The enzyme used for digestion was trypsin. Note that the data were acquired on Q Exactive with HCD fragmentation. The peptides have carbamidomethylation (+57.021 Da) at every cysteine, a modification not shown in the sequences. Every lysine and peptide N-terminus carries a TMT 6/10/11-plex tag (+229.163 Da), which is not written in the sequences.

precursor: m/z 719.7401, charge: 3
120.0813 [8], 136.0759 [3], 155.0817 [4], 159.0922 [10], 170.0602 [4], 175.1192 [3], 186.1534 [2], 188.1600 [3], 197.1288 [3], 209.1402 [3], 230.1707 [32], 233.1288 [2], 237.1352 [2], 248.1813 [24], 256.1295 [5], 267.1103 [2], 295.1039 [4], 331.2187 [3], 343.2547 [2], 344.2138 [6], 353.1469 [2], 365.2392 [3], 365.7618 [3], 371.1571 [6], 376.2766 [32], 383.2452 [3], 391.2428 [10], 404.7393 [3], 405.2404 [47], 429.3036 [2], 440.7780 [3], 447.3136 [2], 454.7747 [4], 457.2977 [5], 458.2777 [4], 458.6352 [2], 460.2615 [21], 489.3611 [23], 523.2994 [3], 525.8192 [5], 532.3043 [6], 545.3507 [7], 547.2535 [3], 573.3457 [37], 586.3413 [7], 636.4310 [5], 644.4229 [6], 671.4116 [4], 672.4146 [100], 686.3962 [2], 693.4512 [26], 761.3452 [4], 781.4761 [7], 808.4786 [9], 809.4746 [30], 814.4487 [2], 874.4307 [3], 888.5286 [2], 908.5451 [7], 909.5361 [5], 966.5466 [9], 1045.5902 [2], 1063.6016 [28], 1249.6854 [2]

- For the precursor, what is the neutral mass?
  Evaluating 3 × (m/z − 1.00728) gives 2156.198 Da.

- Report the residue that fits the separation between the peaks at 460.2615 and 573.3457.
  Delta = 113.0842; match: leucine or isoleucine (L/I) (residue mass 113.0841).

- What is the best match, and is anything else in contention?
  TEIVHVWPGTDGFLK, probability 0.99

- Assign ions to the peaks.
  F immonium at 120.0813, int(PG) at 155.0817, W immonium at 159.0922, int(VH-CO) at 209.1402, whole tag at 230.1707, int(VH) at 237.1352, int(PGT) at 256.1295, b1 at 331.2187, int(PGTD) at 371.1571, y1 at 376.2766, y5^2+ at 404.7393, b5^2+ at 405.2404, b6^2+ at 454.7747, b2 at 460.2615, y2 at 489.3611, y8-H2O^2+ at 523.2994, y8^2+ at 532.3043, a3 at 545.3507, b3 at 573.3457, y3 at 636.4310, a4 at 644.4229, b4 at 672.4146, y4 at 693.4512, a5 at 781.4761, y5 at 808.4786, b5 at 809.4746, b6 at 908.5451, y7 at 966.5466, y8-H2O at 1045.5902, y8 at 1063.6016, y9 at 1249.6854